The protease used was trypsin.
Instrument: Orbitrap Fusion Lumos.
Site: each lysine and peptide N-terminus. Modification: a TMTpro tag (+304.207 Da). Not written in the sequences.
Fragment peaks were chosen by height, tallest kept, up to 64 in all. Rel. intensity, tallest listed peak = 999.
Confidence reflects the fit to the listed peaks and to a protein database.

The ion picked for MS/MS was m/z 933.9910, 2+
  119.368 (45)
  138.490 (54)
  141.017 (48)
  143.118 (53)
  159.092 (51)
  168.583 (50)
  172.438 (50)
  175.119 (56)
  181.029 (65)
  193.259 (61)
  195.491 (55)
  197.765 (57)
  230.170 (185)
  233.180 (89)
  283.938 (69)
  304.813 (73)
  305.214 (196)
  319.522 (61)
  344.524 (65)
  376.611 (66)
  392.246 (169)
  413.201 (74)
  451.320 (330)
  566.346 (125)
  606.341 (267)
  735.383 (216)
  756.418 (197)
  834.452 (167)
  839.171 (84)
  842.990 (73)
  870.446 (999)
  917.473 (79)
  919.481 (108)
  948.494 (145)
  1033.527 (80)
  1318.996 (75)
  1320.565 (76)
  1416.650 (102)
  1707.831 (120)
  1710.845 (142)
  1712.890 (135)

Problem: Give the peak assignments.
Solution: 451.32: y1 +K, 566.35: y2 +D, 756.42: y3 +W[Trp->Kynurenin], 919.48: y4 +Y, 1033.53: y5 +N, 392.25: b1 +S, 606.34: b3 +VD, 735.38: b4 +E, 834.45: b5 +V, 948.49: b6 +N, 1416.65: b9 +YW[Trp->Kynurenin]D, 159.09: Imm-W, 305.21: whole tag

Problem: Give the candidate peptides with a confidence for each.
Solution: SVDEVNYW[Trp->Kynurenin]DK
Confidence: 90%
Runners-up: none in contention